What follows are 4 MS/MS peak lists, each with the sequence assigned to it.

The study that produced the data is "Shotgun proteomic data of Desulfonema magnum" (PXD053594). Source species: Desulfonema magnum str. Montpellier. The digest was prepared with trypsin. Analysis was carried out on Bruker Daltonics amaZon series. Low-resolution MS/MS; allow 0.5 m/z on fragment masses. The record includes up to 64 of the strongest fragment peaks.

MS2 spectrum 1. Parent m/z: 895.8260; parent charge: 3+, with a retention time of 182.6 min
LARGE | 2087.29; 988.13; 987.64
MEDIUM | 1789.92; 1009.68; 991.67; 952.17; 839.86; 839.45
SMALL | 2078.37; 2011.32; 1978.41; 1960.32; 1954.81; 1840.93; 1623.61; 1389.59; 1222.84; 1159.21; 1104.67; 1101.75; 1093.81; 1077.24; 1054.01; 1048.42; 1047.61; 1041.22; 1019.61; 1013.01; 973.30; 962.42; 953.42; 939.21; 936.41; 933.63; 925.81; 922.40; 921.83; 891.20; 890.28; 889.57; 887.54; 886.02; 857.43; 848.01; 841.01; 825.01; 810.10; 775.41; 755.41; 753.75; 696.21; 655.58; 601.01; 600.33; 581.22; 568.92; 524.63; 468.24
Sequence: ELQDIIAILGIEELSDEDKVTVSR
Confidence: good, 90%
Next best: -
Matched peaks: 933.63 -> y8, 1789.92 -> y16, 952.17 -> y17++, 987.64 -> y18++, 2087.29 -> y19, 1009.68 -> b9, 468.24 -> b4-H2O, 581.22 -> b5-H2O, 991.67 -> b9-H2O

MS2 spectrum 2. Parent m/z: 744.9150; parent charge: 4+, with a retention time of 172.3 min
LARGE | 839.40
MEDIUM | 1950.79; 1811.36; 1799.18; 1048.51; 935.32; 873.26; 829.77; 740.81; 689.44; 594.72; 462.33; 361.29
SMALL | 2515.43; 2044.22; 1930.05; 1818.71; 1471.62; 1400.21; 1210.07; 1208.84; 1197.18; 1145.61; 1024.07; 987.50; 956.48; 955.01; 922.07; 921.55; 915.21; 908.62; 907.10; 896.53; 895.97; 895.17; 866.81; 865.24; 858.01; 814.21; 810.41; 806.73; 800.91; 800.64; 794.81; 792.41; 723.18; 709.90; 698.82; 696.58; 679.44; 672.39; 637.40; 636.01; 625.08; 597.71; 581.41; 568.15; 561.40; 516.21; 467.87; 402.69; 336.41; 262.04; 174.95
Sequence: YKELQDIIAILGIEELSDEDKVTVSR
Confidence: firm, 99%
Next best: -
Matched peaks: 262.04 -> y2, 361.29 -> y3, 462.33 -> y4, 561.40 -> y5, 689.44 -> y6, 402.69 -> y7++, 1048.51 -> y9, 568.15 -> y10++, 625.08 -> y11++, 810.41 -> y14++, 987.50 -> y18++, 696.58 -> y19+++, 594.72 -> b10++, 679.44 -> b12++, 800.64 -> b14++, 865.24 -> b15++, 921.55 -> b16++, 2044.22 -> b18, 1208.84 -> b21++, 2515.43 -> b22, 873.26 -> b23+++, 935.32 -> b25+++, 672.39 -> y6-NH3, 516.21 -> b4-H2O, 839.40 -> y15++ or b22+++, 740.81 -> prec-H2O++++

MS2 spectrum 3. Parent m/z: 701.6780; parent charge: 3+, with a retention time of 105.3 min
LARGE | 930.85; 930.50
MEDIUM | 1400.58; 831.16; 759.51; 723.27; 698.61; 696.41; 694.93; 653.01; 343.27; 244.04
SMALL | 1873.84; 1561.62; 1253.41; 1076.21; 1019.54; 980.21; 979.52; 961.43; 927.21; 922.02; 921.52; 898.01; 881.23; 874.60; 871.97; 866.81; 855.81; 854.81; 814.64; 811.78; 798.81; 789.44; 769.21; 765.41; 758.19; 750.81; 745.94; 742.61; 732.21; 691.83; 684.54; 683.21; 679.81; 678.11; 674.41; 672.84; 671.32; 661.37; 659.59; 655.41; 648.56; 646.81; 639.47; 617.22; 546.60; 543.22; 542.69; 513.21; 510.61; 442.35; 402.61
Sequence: MGSHSSPTGEIFLTDTVVPK
Confidence: good, 90%
Next best: -
Matched peaks: 244.04 -> y2, 343.27 -> y3, 442.35 -> y4, 759.51 -> y7, 1019.54 -> y9, 510.61 -> y9++, 684.54 -> b7, 542.69 -> b11++, 672.84 -> b13++, 723.27 -> b14++, 831.16 -> b16++, 881.23 -> b17++, 930.50 -> b18++, 871.97 -> b17-H2O++, 921.52 -> b18-H2O++

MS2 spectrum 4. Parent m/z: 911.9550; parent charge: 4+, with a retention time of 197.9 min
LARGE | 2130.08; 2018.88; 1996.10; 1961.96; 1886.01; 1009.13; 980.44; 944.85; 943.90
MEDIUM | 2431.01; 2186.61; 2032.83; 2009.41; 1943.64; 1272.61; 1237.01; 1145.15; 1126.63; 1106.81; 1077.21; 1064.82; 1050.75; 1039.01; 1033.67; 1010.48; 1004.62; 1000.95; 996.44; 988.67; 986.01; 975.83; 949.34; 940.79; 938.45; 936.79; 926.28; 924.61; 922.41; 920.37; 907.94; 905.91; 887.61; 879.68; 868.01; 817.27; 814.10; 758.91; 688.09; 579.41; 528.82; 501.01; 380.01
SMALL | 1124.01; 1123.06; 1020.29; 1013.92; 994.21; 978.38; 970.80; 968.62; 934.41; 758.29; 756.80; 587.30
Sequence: AALGHPEVEVVAINDLMDSATMAYLLSYDSVHGR
Confidence: good, 90%
Next best: -
Matched peaks: 920.37 -> y8, 1033.67 -> y9, 1886.01 -> y17, 943.90 -> y17++, 1009.13 -> y18++, 2130.08 -> y19, 1123.06 -> y20++, 1237.01 -> y22++, 587.30 -> b12++, 938.45 -> b18++, 1961.96 -> b19, 2032.83 -> b20, 934.41 -> y17-H2O++